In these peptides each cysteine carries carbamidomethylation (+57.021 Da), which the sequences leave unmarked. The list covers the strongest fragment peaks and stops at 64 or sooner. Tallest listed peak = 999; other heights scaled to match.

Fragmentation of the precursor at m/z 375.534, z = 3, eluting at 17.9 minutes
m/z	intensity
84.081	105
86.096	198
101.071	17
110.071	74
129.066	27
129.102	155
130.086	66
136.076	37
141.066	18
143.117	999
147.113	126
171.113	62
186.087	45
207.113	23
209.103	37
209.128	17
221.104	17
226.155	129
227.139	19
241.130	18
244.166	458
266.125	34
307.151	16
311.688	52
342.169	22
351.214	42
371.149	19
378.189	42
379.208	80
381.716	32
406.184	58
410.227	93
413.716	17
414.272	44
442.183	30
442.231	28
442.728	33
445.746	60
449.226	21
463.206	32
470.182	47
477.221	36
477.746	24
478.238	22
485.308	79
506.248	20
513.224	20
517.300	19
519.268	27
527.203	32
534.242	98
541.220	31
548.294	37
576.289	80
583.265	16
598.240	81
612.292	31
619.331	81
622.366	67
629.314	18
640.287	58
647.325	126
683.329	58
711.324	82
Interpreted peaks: 84.081: immonium K-NH3 | 86.096: immonium L/I | 101.071: int AG-CO | 110.071: immonium H | 129.066: int AG | 129.102: y1-H2O+ | 130.086: y1-NH3+ | 143.117: a2+ | 147.113: y1+ | 171.113: b2+ | 186.087: int AGG | 209.103: int HA | 226.155: y2-H2O+ | 227.139: y2-NH3+ | 244.166: y2+ | 266.125: int HAG | 311.688: y6++ | 379.208: int HAGL | 381.716: y8-CH4SO++ | 410.227: y9-CH4SO++ | 413.716: y8++ | 414.272: y4+ | 442.231: y9++ | 445.746: y10-CH4SO++ | 477.746: y10++ | 485.308: y5+ | 576.289: b7-CH4SO+ | 612.292: a7+ | 622.366: y6+ | 640.287: b7+ | 647.325: b8-CH4SO+ | 683.329: a8+ | 711.324: b8+
Best hit: GIAGGM[Oxidation]HAGLPK - 0.99
Modifications: oxidation on M6
Molecular formula: C48H81N15O14S
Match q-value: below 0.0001
Residues the ladder does not order: G1-I2, G5-M6, G9-L10

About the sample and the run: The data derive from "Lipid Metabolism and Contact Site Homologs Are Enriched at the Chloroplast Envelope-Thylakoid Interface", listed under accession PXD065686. The sample was sourced from Lathyrus oleraceus. Digestion was done with trypsin. Acquired on Orbitrap Eclipse.